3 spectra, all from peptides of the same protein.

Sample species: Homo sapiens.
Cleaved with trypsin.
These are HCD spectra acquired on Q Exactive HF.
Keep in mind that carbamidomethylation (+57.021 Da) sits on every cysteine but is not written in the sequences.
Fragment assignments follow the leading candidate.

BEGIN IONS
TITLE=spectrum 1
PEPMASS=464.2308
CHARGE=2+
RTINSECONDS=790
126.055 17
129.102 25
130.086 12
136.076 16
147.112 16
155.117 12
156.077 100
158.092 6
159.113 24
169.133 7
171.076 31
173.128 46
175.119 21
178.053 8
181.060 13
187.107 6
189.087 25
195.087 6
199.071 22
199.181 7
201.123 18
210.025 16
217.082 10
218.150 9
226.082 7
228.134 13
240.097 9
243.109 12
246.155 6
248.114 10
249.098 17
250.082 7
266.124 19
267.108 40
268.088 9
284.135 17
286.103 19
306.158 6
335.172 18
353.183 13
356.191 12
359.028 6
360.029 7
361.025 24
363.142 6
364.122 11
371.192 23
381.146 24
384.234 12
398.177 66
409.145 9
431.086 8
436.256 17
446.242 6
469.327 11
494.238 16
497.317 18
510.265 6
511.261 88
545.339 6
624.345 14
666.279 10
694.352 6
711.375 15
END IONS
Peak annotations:
156.077 y1
173.128 int. SL-CO
189.087 a2
199.071 b2-H2O
201.123 int. SL
217.082 b2
228.134 int. LN
243.109 int. NQ
266.124 y2-H2O
267.108 y2-NH3
284.135 y2
286.103 b3-H2O
356.191 y6++
398.177 y3
494.238 y4-NH3
511.261 y4
624.345 y5
694.352 y6-NH3
711.375 y6
Best candidate: ESSLLNQH (99%)

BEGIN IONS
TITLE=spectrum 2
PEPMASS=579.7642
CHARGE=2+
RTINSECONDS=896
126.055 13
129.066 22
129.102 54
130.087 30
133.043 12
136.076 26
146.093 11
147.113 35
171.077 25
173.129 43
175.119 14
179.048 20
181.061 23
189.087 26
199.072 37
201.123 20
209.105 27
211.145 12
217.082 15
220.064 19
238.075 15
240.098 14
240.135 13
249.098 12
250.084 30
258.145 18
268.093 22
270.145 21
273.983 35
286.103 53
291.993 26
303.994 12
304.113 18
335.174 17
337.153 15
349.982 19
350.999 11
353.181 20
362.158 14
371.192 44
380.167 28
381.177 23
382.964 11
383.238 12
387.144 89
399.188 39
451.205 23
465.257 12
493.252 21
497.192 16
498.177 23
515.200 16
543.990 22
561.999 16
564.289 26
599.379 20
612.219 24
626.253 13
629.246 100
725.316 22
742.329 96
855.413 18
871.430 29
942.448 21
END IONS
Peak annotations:
133.043 C(cam) immonium
179.048 y1
189.087 a2
199.072 b2-H2O
217.082 b2
250.084 y2
286.103 b3-H2O
304.113 b3
380.167 int. NQH
387.144 y3
399.188 b4-H2O
451.205 int. NQHA
493.252 int. LNQH
497.192 y4-H2O
498.177 y4-NH3
515.200 y4
612.219 y5-NH3
629.246 y5
742.329 y6
855.413 y7
942.448 y8
Best candidate: ESSLLNQHAC (99%)

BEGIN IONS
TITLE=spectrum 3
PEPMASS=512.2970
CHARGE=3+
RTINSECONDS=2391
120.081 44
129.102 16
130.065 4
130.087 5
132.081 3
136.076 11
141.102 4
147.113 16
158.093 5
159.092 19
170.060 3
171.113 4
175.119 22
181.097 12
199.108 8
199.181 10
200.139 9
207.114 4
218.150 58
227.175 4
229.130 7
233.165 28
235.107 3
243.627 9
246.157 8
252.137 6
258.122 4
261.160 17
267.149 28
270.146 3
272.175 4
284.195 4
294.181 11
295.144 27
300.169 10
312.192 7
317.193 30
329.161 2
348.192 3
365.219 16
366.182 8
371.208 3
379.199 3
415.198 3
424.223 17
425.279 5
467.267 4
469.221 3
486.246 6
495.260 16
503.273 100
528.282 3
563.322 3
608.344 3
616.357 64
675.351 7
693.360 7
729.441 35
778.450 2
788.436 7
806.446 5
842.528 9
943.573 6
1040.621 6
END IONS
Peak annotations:
120.081 F immonium
136.076 Y immonium
158.093 y1-NH3
159.092 W immonium
171.113 int. PT-CO
175.119 y1
181.097 int. PT-H2O
199.108 int. PT
199.181 int. IL-CO
207.114 int. YA-CO
227.175 int. IL
229.130 y2-NH3
233.165 a2
235.107 int. YA
243.627 y4-NH3++
246.157 y2
252.137 y4++
258.122 int. WA
261.160 b2
270.146 int. APT
294.181 int. PTI-H2O
300.169 y3-NH3
312.192 int. PTI
317.193 y3
329.161 int. WAA
348.192 int. LYA
371.208 int. LWA
424.223 b3
425.279 int. PTIL
467.267 a4
486.246 y4-NH3
495.260 b4
503.273 y4
616.357 y5
675.351 b6-H2O
693.360 b6
729.441 y6
778.450 a7
788.436 b7-H2O
806.446 b7
842.528 y7
943.573 y8
1040.621 y9
Best candidate: FLYAPTILLWAAR (99%)

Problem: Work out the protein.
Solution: Alpha-fetoprotein (AFP, P02771).

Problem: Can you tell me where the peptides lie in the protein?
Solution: FLYAPTILLWAAR (172-184), ESSLLNQH (215-222), ESSLLNQHAC (215-224).

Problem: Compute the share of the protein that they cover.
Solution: 23 of 609 residues; coverage 4%.